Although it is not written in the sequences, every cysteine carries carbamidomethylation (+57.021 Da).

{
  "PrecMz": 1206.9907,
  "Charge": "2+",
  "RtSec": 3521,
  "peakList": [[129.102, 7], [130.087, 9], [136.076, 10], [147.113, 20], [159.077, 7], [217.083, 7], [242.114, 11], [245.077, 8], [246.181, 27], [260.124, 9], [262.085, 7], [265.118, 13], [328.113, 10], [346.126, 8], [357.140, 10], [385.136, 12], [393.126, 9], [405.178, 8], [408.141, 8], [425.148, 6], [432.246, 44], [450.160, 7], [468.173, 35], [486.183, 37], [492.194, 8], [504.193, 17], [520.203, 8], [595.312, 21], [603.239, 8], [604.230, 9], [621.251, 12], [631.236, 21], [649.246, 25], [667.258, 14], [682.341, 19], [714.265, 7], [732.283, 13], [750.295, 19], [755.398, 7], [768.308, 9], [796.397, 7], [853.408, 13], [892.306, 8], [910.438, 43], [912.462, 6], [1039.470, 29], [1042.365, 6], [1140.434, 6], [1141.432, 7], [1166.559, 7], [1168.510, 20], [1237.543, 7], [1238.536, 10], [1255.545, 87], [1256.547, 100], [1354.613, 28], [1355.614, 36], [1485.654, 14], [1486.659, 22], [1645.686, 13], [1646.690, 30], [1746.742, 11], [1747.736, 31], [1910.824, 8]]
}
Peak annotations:
  147.113 y1
  246.181 y2
  432.246 y4
  595.312 y5
  682.341 y6
  853.408 y8
  1039.470 y10
  1168.510 y11
  1255.545 y12
  1354.613 y13
  1485.654 y14
  1645.686 y15
  1746.742 y16
  245.077 b2
  346.126 b3
  504.193 b5
  667.258 b6
  768.308 b7
  129.102 y1-H2O
  130.087 y1-NH3
  1237.543 y12-H2O
  328.113 b3-H2O
  385.136 b4-H2O
  486.183 b5-H2O
  649.246 b6-H2O
  750.295 b7-H2O
  1140.434 b10-H2O
  217.083 a2
  159.077 TG internal
  242.114 TGT-H2O internal
  260.124 TGT internal
  262.085 TC internal
  265.118 TY internal
  393.126 TCM internal
  425.148 YTC internal
  492.194 TCMV internal
  136.076 imm. Y
  1141.432 b10-H2O isotope
  1256.547 y12 isotope
  1355.614 y13 isotope
  1486.659 y14 isotope
Hits:
1. EDTGTYTCMVSEEGGNSYGEVK | 99%
PTMs: only the fixed ones; Calculated monoisotopic mass: 2411.9733 Da; Precursor error: -2.7 ppm; Intensity explained: 72%; Source protein: Junctional adhesion molecule A (F11R, Q9Y624); Observed mass: 2411.967 Da

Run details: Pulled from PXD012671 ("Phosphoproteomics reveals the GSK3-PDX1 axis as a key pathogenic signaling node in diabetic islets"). Organisms in this study: Homo sapiens and Mus musculus. Experimental condition: material: pancreatic islets. Proteolytic enzyme: trypsin. Mass spectrometer Q Exactive, fragmentation HCD.